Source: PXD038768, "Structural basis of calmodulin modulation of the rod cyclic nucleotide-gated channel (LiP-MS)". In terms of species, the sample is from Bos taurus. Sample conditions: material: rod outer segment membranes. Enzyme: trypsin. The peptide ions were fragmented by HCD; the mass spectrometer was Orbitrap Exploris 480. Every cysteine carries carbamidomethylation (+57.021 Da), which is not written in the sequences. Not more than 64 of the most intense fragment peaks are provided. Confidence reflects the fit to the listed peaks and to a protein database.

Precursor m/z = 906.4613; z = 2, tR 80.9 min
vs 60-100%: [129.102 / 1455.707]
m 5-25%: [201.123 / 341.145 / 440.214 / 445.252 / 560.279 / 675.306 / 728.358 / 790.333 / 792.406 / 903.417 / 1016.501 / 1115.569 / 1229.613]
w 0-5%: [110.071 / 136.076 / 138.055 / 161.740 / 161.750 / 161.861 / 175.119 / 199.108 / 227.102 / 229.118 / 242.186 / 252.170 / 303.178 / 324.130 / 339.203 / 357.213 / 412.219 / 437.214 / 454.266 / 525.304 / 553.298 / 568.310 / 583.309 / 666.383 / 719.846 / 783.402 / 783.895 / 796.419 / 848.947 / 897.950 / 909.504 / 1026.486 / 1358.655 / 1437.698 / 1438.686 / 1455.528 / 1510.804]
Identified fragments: 175.119 y1 | 199.108 PE-CO internal | 201.123 a2 | 227.102 PE internal | 229.118 b2 | 242.186 LK internal | 339.203 b3-H2O | 341.145 PEN internal | 357.213 b3 | 440.214 PENV internal | 445.252 y4 | 454.266 b4 | 553.298 PENVL internal | 560.279 y5 | 583.309 b5 | 666.383 PENVLL internal | 675.306 y6 | 719.846 y13-NH3 2+ | 728.358 y13 2+ | 783.402 y14-H2O 2+ | 783.895 y14-NH3 2+ | 790.333 y7 | 792.406 y14 2+ | 796.419 b7 | 848.947 y15 2+ | 897.950 parent-NH3 2+ | 903.417 y8 | 909.504 b8 | 1016.501 y9 | 1115.569 y10 | 1229.613 y11 | 1358.655 y12 | 1437.698 y13-H2O | 1438.686 y13-NH3 | 1455.707 y13
Assignment: DLKPENVLLDDDGNVR
Probability correct: 0.99
Competing matches: nothing close
Matched intensity: 66% | Cleavages seen: 13 of 15 | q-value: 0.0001 | Source protein: Rhodopsin kinase GRK1 (GRK1, P28327) | Observed mass: 1810.908 Da | Order taken from the database: G13-V15